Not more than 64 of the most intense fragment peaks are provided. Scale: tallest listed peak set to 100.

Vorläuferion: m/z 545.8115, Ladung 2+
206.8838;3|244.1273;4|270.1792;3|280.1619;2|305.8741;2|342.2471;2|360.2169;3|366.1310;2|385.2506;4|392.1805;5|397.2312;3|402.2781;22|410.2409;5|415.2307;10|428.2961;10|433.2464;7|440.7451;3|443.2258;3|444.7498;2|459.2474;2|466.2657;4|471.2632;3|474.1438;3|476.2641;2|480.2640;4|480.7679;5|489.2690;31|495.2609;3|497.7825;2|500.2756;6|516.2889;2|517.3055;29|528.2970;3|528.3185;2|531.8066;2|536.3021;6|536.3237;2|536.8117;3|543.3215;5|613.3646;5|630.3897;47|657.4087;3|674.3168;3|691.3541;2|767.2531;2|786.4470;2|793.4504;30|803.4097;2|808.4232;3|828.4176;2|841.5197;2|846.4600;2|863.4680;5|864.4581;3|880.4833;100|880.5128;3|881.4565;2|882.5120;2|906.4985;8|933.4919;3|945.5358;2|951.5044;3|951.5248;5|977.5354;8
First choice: (+26)-LASYLDKVR (likely)
Measured neutral mass: 1089.608 Da
Ions assigned:
- y3+, 402.2781
- y4+, 517.3055
- y5+, 630.3897
- y6+, 793.4504
- y6++, 397.2312
- y7+, 880.4833
- y7++, 440.7451
- y8+, 951.5248
- y8++, 476.2641
- y3-NH3+, 385.2506
- y4-NH3+, 500.2756
- y5-NH3+, 613.3646
- b3-H2O+, 280.1619
- b4-H2O+, 443.2258
- a3+, 270.1792
- prec-H2O++, 536.8117
- int(DK), 244.1273
- int(YLD), 392.1805

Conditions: Material from Homo sapiens was analysed. Sample details: strain: HIEC-6; treatment: anti-Golm1 (GP73) antibody pull-down; extract: immunoprecipitation. Digestion protease: trypsin. The mass spectrometer used for acquisition was Bruker Daltonics timsTOF series.